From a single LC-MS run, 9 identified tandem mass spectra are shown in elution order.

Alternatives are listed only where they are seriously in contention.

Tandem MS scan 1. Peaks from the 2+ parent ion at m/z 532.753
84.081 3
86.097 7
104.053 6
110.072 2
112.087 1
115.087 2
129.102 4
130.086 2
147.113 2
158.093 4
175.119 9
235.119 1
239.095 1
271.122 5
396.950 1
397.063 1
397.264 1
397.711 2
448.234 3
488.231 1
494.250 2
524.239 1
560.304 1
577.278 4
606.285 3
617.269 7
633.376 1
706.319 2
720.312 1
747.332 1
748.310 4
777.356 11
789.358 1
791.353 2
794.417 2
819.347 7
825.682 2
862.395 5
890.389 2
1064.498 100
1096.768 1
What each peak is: 175.119 y1 +R, 448.234 y4 +MAA, 577.278 y5 +E, 706.319 y6 +E, 777.356 y7 +A, 488.231 b4, 617.269 b5 +E, 748.310 b6 +M, 819.347 b7 +A, 890.389 b8 +A, 158.093 y1-NH3, 271.122 b2-NH3, 720.312 a6, 791.353 a7, 862.395 a8, 524.239 precursor-NH3²⁺, 1064.498 precursor, 104.053 imm M, 112.087 imm R-NH3
First choice: MRAEEMAAR
Est. probability: 0.99
Lower-ranked matches: none found
Intensity explained: 80%
Backbone bonds with an ion: 7 of 8

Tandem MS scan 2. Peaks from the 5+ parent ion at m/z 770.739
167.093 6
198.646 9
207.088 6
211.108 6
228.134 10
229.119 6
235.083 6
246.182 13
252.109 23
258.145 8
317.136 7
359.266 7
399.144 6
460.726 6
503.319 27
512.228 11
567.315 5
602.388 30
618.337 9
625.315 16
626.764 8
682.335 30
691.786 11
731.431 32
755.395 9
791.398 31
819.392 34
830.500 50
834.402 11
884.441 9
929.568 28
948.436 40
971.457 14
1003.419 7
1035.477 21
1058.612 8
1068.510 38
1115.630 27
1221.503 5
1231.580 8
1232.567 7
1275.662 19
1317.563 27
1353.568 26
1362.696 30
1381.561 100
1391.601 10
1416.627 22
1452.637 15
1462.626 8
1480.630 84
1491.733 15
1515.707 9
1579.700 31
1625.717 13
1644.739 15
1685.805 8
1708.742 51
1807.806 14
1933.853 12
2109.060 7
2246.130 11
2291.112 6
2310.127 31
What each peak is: 834.402 y7, 971.457 y8 +H, 1068.510 y9 +P, 1231.580 y10 +Y, 1391.601 y11 +C(cam), 1625.717 y13 +PH, 1003.419 y16²⁺ +YGC(cam), 1221.503 y19²⁺ +C(cam)YI, 228.134 b2 +VQ, 211.108 b2-NH3
First choice: VQSAVYSDSDDKLC(cam)YIYGC(cam)PHC(cam)YPHTESNVER
Est. probability: 0.90
Lower-ranked matches: none found
Intensity explained: 10%
Backbone bonds with an ion: 9 of 31
Likely also present: HNM(ox)ILGHESC(cam)GEVVEVGSLVK, 3+, precursor 770.71. Ions: 246.182 y2, 252.109 b2, 359.266 y3, 399.144 b3, 503.319 y5, 512.228 b4, 602.388 y6, 625.315 b5, 682.335 b6, 731.431 y7, 819.392 b7, 830.500 y8, 929.568 y9, 948.436 b8, 1035.477 b9, 1058.612 y10, 1115.630 y11, 1275.662 y12, 1362.696 y13, 1381.561 b12, 1480.630 b13, 1491.733 y14, 1579.700 b14, 1708.742 b15, 1807.806 b16

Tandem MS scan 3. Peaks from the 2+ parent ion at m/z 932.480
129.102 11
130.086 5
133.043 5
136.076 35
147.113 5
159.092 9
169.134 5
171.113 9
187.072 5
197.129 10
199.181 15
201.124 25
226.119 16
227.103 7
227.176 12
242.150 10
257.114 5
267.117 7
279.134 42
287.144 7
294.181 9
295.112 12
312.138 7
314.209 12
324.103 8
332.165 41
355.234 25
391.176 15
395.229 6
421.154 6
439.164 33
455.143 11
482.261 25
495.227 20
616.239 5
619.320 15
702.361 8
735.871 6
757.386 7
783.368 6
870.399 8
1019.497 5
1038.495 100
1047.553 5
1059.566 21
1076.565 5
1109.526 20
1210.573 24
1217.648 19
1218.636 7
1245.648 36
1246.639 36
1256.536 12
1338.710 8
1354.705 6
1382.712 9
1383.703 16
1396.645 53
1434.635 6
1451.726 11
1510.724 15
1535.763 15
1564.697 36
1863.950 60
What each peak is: 147.113 y1 +K, 294.181 y2 +F, 395.229 y3 +T, 482.261 y4 +S, 619.320 y5 +H, 171.113 b2 +AV, 702.361 b6, 1059.566 b9 +FPL, 1245.648 b10 +W, 1382.712 b11 +H, 129.102 y1-H2O, 130.086 y1-NH3, 757.386 y12-NH3²⁺, 1451.726 b12-H2O, 1217.648 a10, 1354.705 a11, 1863.950 precursor, 136.076 imm Y, 159.092 imm W
First choice: AVYPDRFPLWHSTFK
Est. probability: 0.99
Lower-ranked matches: none found
Intensity explained: 29%
Backbone bonds with an ion: 8 of 14

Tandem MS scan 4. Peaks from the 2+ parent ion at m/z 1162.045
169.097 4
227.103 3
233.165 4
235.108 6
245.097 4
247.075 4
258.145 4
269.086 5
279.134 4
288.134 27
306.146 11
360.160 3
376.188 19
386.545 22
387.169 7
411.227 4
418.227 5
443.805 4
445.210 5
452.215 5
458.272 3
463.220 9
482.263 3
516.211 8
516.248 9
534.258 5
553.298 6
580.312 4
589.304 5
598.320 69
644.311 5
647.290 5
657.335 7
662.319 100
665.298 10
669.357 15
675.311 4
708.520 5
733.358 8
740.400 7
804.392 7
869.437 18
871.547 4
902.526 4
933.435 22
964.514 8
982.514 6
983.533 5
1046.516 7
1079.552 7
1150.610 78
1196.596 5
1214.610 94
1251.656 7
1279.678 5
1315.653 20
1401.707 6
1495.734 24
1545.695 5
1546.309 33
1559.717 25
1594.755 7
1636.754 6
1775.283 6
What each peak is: 418.227 y4, 662.319 y6 +PM(ox), 733.358 y7 +A, 804.392 y8 +A, 933.435 y9 +E, 1046.516 y10 +I, 1214.610 y12 +PA, 1315.653 y13 +T, 1559.717 y15 +DE, 306.146 b3 +ASF, 534.258 b5 +ID, 665.298 b6 +M, 258.145 y2-H2O, 598.320 y6-CH4SO, 644.311 y6-H2O, 669.357 y7-CH4SO, 740.400 y8-CH4SO, 869.437 y9-CH4SO, 1150.610 y12-CH4SO, 1196.596 y12-H2O, 1251.656 y13-CH4SO, 1495.734 y15-CH4SO, 288.134 b3-H2O, 516.248 b5-H2O, 647.290 b6-H2O, 169.097 internal PA, 235.108 internal SF, 245.097 internal PM(ox), 247.075 internal DM, 360.160 internal IDM, 376.188 internal FID, 387.169 internal AAPM(ox), 411.227 internal PAIE, 463.220 internal SFID, 482.263 internal PAIEA, 516.211 internal PM(ox)AAE, 553.298 internal PAIEAA
First choice: ASFIDMVDETPAIEAAPM(ox)AAEK
Est. probability: 0.99
Lower-ranked matches: none found
Intensity explained: 78%
Backbone bonds with an ion: 12 of 21

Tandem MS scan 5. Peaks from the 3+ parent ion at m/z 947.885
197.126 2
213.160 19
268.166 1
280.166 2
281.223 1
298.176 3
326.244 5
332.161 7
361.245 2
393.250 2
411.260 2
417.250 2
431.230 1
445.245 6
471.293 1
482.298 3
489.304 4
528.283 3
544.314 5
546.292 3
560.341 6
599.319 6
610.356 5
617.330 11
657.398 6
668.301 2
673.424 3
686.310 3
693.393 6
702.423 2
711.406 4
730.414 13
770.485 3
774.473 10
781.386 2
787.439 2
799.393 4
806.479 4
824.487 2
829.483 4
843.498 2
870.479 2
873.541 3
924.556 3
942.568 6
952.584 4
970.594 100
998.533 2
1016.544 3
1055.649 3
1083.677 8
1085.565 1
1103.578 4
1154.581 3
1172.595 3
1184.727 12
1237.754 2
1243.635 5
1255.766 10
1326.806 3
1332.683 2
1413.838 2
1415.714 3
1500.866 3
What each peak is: 361.245 y3 +TIK, 489.304 y4 +Q, 560.341 y5 +A, 673.424 y6 +L, 774.473 y7 +T, 873.541 y8 +V, 970.594 y9 +P, 1083.677 y10 +I, 1184.727 y11 +T, 1255.766 y12 +A, 1326.806 y13 +A, 1413.838 y14 +S, 1500.866 y15 +S, 213.160 b2 +VL, 326.244 b3 +I, 657.398 b6 +PAY, 770.485 b7 +L, 942.568 b9 +TA, 1055.649 b10 +I, 471.293 y4-H2O, 952.584 y9-H2O, 1237.754 y12-H2O, 924.556 b9-H2O, 280.166 internal PVT-H2O, 298.176 internal PVT, 332.161 internal PAY, 411.260 internal TIPV, 445.245 internal IPAY, 482.298 internal PVTLA, 546.292 internal PAYLT, 610.356 internal PVTLAQ, 617.330 internal PAYLTA
First choice: VLIPAYLTAIGTQSSAATIPVTLAQTIK
Est. probability: 0.99
Lower-ranked matches: none found
Intensity explained: 73%
Backbone bonds with an ion: 19 of 27

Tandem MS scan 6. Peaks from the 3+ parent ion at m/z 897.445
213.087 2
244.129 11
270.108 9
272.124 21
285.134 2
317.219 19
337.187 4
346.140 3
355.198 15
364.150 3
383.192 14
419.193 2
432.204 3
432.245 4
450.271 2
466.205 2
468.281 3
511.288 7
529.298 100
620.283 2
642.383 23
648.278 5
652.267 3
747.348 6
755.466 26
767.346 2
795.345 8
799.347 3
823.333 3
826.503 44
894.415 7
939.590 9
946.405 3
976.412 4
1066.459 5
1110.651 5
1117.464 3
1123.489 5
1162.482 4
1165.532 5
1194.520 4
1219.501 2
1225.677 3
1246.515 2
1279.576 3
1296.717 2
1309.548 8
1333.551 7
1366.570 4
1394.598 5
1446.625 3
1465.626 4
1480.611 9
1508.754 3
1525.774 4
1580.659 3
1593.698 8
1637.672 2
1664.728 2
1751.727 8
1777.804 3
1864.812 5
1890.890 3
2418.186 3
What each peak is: 317.219 y3 +GIK, 432.245 y4 +D, 529.298 y5 +P, 642.383 y6 +I, 755.466 y7 +L, 826.503 y8 +A, 939.590 y9 +L, 1110.651 y11 +GN, 1225.677 y12 +D, 1296.717 y13 +A, 1525.774 y15 +ND, 272.124 b3 +DGV, 419.193 b4 +F, 1066.459 b9, 1165.532 b10 +V, 1279.576 b11 +N, 1394.598 b12 +D, 1465.626 b13 +A, 1580.659 b14 +D, 1637.672 b15 +G, 1751.727 b16 +N, 1864.812 b17 +L, 511.288 y5-H2O, 1508.754 y15-NH3, 244.129 a3, 213.087 internal PD, 270.108 internal PDG, 285.134 internal FH, 346.140 internal FSE-H2O, 364.150 internal FSE, 383.192 internal IPDG, 432.204 internal FFH, 466.205 internal HVND
First choice: DGVFSEFFHVNDADGNLALIPDGIK
Est. probability: 0.99
Lower-ranked matches: none found
Intensity explained: 72%
Backbone bonds with an ion: 16 of 24

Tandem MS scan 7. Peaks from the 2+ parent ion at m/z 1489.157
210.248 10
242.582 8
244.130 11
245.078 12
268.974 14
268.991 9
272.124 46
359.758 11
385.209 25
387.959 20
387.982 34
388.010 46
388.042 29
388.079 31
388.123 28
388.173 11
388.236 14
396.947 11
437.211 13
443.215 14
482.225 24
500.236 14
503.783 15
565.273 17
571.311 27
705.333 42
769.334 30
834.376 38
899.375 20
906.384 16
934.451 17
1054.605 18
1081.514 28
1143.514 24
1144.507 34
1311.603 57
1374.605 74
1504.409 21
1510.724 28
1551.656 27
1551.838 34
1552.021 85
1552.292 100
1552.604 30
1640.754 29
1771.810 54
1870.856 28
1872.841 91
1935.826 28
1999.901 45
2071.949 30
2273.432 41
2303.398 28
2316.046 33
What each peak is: 437.211 y3 +FDR, 565.273 y4 +Q, 769.334 y6 +GM(ox), 1144.507 y9 +FVE, 1374.605 y11 +TE, 1935.826 y16, 272.124 b3 +DGV, 385.209 b4 +I, 500.236 b5 +D, 1143.514 b11, 705.333 y6-CH4SO, 834.376 y7-CH4SO, 1510.724 y13-CH4SO, 1999.901 y17-CH4SO, 482.225 b5-H2O, 244.130 a3, 443.215 internal IDVD
First choice: DGVIDVDEAQTMETVTEFVEGM(ox)QFDR
Est. probability: 0.90
Lower-ranked matches: none found
Intensity explained: 31%
Backbone bonds with an ion: 10 of 25

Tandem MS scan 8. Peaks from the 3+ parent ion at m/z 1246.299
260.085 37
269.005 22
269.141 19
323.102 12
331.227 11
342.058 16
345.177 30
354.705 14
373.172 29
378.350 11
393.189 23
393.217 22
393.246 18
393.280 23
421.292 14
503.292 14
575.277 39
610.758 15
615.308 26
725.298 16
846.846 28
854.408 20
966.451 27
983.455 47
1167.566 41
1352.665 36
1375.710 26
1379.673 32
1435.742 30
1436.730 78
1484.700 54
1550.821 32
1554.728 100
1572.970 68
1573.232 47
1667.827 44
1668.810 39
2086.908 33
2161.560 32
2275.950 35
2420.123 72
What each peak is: 575.277 y6, 854.408 y9 +AAH, 983.455 y10 +E, 1167.566 y12 +AI, 1352.665 y14 +NA, 1554.728 y16 +AM, 1667.827 y17 +L, 1375.710 y27²⁺, 260.085 b3 +SDG, 373.172 b4 +L, 615.308 b6 +LE, 345.177 a4
First choice: SDGLLEASTIIQNIASQTNLLAMNAAIEAAHAGNEGK
Est. probability: 0.90
Lower-ranked matches: none found
Intensity explained: 36%
Backbone bonds with an ion: 11 of 36

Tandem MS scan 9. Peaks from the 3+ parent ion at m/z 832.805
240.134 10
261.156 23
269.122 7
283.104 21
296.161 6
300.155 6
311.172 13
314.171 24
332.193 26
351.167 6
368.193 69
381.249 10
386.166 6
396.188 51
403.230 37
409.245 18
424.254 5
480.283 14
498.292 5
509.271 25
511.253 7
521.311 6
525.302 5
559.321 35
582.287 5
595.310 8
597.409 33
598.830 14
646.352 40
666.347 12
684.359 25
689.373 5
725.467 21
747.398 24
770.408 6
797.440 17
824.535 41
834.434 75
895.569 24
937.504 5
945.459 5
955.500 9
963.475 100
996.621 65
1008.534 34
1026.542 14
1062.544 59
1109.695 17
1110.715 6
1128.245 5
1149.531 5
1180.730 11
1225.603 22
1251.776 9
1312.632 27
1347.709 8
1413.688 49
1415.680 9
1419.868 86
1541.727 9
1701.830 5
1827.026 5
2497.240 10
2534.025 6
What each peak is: 597.409 y5, 725.467 y6 +Q, 824.535 y7 +V, 895.569 y8 +A, 996.621 y9 +T, 1109.695 y10 +I, 1180.730 y11 +A, 1251.776 y12 +A, 1419.868 y14 +PA, 283.104 b3 +(pyro)-QGN, 396.188 b4 +I, 509.271 b5 +I, 368.193 a4, 240.134 internal PAA, 311.172 internal PAAA, 424.254 internal PAAAI, 521.311 internal PIPAAA, 525.302 internal PAAAIT
First choice: (pyro)-QGNIIDGWPIPAAAITAVQPLVIR
Est. probability: 0.99
Lower-ranked matches: none found
Intensity explained: 38%
Backbone bonds with an ion: 12 of 23
Likely also present: EALLADAIGTAIGAAMGTSTVTSYVESTSGVAAGGK, 4+, precursor 832.67. Ions: 261.156 y3, 314.171 b3, 332.193 y4, 403.230 y5, 498.292 b5, 559.321 y7, 646.352 y8, 684.359 b7, 747.398 y9, 797.440 b8, 834.434 y10, 963.475 y11, 1026.542 b11, 1062.544 y12, 1225.603 y13, 1312.632 y14, 1413.688 y15

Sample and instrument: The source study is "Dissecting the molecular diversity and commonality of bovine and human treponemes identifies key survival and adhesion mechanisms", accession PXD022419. Sample conditions: organism: Treponema phagedenis; material: cell pellet. Protease for the digest: trypsin. Mass spectrometer used: Q Exactive.